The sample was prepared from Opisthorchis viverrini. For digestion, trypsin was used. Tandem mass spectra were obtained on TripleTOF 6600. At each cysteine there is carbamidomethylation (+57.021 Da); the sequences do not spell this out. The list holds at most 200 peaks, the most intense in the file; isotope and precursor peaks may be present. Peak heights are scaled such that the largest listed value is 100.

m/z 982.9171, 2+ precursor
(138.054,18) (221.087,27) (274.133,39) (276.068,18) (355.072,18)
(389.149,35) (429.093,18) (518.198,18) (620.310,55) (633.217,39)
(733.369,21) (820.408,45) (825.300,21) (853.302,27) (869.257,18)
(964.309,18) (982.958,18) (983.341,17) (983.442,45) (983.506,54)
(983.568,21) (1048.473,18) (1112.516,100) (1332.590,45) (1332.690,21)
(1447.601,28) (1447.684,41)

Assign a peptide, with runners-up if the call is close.
LCDEDGYEYSLSQTER
Conf.: secure, 99%
Also possible: n/a

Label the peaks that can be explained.
274.13 [b_2]; 276.07 [int CD]; 389.15 [b_3]; 518.20 [b_4]; 620.31 [y_5]; 633.22 [b_5]; 733.37 [y_6]; 820.41 [y_7]; 825.30 [a_7]; 853.30 [b_7]; 964.31 [b_8-H2O]; 1112.52 [y_9]; 1332.59 [y_11]; 1447.60 [y_12]

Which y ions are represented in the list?
y5, y6, y7, y9, y11 and y12.

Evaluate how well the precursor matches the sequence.
Calculated m/z 982.9126 implies an error of +4.6 ppm.